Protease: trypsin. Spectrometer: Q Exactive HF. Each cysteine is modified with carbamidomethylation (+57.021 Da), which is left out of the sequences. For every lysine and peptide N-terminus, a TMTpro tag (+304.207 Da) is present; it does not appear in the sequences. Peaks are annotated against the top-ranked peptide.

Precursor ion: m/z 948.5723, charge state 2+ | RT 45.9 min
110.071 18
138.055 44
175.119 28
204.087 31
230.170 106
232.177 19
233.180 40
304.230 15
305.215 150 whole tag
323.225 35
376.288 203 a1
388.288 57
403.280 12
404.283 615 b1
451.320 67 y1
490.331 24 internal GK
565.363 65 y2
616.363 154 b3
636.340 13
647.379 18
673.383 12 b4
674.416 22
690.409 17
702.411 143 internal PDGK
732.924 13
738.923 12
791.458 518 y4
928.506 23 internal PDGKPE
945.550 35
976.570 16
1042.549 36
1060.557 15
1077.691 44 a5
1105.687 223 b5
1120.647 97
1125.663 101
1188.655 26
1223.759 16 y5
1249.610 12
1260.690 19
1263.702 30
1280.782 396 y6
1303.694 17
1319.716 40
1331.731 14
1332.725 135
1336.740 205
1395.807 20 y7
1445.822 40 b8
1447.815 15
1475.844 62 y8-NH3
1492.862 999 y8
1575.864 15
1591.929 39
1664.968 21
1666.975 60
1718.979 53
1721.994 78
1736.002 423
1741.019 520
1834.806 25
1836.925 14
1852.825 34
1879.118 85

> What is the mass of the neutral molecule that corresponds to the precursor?
The calculation (m/z − 1.00728) × 2 returns 1895.130 Da.

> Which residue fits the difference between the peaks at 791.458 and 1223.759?
Between the peaks lies a gap of 432.301, matching lysine (K) with a TMTpro tag, for which the residue mass is 432.302.

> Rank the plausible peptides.
VPDGKPENK, probability 0.99

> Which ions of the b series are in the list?
b1, b3, b4, b5 and b8.

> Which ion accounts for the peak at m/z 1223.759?
Ion: y5. m/z: 1223.759. Corresponds to the last 5 residues (KPENK), charge 1+.

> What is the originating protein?
inorganic diphosphatase (Ppa2, D4A830), residues 238 to 246.

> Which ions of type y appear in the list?
y1, y2, y4, y5, y6, y7 and y8.